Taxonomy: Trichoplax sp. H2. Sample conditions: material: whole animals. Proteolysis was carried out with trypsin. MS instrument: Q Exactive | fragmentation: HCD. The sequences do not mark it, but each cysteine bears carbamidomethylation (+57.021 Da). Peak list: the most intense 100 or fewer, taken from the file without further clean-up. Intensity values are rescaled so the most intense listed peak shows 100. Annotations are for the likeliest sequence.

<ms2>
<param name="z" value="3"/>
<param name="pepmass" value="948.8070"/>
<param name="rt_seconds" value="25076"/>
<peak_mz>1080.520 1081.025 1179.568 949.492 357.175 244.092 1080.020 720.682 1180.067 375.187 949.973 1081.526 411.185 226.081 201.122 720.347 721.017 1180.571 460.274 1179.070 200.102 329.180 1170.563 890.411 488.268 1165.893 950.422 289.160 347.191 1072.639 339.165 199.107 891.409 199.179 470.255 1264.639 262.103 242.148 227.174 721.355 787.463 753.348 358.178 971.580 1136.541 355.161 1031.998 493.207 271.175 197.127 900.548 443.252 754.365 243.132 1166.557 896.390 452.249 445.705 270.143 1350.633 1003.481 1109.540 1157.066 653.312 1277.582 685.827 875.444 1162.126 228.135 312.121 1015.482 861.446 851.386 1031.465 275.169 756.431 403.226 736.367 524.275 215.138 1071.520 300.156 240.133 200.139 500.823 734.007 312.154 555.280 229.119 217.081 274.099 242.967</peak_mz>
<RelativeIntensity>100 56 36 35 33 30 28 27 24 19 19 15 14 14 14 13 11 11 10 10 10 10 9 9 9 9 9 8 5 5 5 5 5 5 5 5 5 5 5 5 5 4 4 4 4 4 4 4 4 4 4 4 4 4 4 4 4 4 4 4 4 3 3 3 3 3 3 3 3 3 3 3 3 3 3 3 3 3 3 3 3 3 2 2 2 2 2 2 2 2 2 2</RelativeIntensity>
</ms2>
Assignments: 289.160: y_2; 753.348: y_6; 890.411: y_7; 445.705: y_7^2; 1003.481: y_8; 1080.020: y_18^2; 1179.070: y_20^2; 262.103: b_3; 375.187: b_4; 488.268: b_5; 1071.520: y_18-NH3^2; 1170.563: y_20-NH3^2; 244.092: b_3-H2O; 357.175: b_4-H2O; 470.255: b_5-H2O; 347.191: a_4; 460.274: a_5; 411.185: int(PPSE); 653.312: int(PPSEEI); 358.178: b_4-H2O+i; 891.409: y_7+i
What it could be:
- SSSLLPTPPSEEIQDFLIHTFSENR, strong
Mods: none | Chemical formula: C126H194N32O43 | Monoisotopic mass: 2843.3978 Da | Mass error: +0.5 ppm | Bond coverage: 8 of 24 | Residues whose order the peaks leave open: P6-T7, P8-L17, T20-E23, N24-R25